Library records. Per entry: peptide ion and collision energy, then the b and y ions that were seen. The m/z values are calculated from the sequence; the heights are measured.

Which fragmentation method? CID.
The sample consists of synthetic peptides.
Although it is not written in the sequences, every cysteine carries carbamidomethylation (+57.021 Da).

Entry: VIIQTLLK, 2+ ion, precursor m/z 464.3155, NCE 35
> 147.113 (1) = y1
> 213.160 (34) = b2
> 260.197 (3) = y2
> 326.244 (8) = b3
> 358.239 (7) = y6²⁺
> 373.281 (1) = y3
> 414.781 (1) = y7²⁺
> 454.302 (2) = b4
> 474.329 (5) = y4
> 555.350 (1) = b5
> 602.387 (11) = y5
> 668.434 (3) = b6
> 715.471 (100) = y6
> 781.518 (4) = b7
> 828.555 (2) = y7

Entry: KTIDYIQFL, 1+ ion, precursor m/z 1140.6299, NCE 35
> 343.234 (1) = b3
> 407.229 (2) = y3
> 458.261 (12) = b4
> 520.313 (2) = y4
> 621.324 (14) = b5
> 683.376 (2) = y5
> 734.408 (43) = b6
> 798.403 (1) = y6
> 862.467 (40) = b7
> 911.487 (1) = y7
> 1009.535 (100) = b8
> 1012.535 (3) = y8

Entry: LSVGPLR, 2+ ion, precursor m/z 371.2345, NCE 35
> 175.119 (2) = y1
> 201.123 (42) = b2
> 271.176 (16) = y5²⁺
> 288.203 (1) = y2
> 300.192 (4) = b3
> 314.692 (2) = y6²⁺
> 357.213 (9) = b4
> 385.256 (20) = y3
> 442.277 (64) = y4
> 454.266 (1) = b5
> 541.346 (100) = y5
> 567.350 (1) = b6
> 628.378 (15) = y6